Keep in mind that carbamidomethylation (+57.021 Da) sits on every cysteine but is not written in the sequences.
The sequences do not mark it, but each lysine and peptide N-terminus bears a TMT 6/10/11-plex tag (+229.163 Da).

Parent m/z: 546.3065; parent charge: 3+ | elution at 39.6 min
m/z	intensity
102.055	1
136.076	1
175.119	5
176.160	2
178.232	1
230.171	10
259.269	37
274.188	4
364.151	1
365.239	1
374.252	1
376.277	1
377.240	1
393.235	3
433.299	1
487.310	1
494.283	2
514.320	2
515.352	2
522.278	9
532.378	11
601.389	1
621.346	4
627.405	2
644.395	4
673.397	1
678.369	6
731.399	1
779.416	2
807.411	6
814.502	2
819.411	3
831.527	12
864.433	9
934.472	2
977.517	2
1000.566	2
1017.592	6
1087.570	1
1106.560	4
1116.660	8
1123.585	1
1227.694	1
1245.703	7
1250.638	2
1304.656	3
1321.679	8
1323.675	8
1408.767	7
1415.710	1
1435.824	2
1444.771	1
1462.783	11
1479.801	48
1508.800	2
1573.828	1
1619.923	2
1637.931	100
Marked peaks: none
Matches: not identified

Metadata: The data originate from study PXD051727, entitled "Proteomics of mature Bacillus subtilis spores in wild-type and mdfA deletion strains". The sample was obtained from Bacillus subtilis PY79. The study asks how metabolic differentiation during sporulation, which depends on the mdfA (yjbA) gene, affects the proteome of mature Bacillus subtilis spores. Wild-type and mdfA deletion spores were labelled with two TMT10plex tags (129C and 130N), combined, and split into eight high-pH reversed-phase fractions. The proteins were cleaved with trypsin. Instrument = Orbitrap Fusion.